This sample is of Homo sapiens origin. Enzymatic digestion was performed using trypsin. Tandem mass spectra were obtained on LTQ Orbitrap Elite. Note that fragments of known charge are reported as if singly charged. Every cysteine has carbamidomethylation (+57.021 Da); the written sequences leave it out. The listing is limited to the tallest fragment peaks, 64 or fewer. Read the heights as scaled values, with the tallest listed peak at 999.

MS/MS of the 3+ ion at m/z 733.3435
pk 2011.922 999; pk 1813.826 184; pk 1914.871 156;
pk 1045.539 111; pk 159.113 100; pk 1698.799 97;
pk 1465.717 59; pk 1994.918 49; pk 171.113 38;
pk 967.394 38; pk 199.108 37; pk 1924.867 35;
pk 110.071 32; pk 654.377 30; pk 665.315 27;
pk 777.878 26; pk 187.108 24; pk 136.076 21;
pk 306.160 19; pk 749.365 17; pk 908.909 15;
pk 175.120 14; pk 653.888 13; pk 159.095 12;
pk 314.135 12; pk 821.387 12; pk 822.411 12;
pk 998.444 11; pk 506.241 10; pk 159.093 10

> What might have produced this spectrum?
SVPTDGSGPSMHPSELIAEMR
Estimated probability: 0.99

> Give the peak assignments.
110.071 → imm. H
159.113 → a2
171.113 → int. PT-28
175.120 → y1
187.108 → b2
199.108 → int. PT
306.160 → y2
314.135 → int. PTD
506.241 → y4
749.365 → y13^2+
777.878 → y14^2+
821.387 → y15^2+
1045.539 → y9
1698.799 → y16
1813.826 → y17
1914.871 → y18
1994.918 → y19-17
2011.922 → y19

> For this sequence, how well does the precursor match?
The theoretical value, m/z 733.3454, yields a relative error of -2.6 ppm.